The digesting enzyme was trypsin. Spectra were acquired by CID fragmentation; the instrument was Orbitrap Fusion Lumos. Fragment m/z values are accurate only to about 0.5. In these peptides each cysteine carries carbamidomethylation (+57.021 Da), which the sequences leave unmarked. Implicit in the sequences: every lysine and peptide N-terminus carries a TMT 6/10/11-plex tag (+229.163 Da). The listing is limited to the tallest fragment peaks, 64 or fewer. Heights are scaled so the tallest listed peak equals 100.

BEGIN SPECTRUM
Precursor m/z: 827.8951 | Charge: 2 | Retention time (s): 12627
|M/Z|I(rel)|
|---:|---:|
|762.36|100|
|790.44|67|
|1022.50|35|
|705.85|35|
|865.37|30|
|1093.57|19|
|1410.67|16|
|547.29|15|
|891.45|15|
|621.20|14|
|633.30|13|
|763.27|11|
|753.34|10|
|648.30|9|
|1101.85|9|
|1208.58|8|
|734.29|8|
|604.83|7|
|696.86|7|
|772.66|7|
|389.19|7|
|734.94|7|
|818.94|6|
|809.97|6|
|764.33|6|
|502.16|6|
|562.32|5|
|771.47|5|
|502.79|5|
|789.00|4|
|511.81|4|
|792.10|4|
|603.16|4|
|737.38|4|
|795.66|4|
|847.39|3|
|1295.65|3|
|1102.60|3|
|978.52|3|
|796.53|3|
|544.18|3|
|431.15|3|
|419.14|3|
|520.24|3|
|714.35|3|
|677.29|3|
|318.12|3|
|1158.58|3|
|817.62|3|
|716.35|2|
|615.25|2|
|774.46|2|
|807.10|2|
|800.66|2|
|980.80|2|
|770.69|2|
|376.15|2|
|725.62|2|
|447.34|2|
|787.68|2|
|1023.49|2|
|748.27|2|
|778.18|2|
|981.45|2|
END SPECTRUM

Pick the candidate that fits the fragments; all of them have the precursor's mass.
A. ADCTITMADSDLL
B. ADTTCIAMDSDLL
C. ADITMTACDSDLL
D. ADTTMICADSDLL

Final answer: A, ADCTITMADSDLL. Count the b and y ions that match: 14 for A, 9 for B, 6 for C and 8 for D.

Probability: 99%
Marked peaks:
447.34,y4
544.18,y5-H2O
562.32,y5
615.25,y6-H2O
633.30,y6
677.29,b4
762.36,a5
790.44,b5
818.94,precursor-H2O++
847.39,y8-H2O
865.37,y8
891.45,b6
978.52,y9
1022.50,b7
1023.49,b7 iso1
1093.57,b8
1208.58,b9
1295.65,b10
1410.67,b11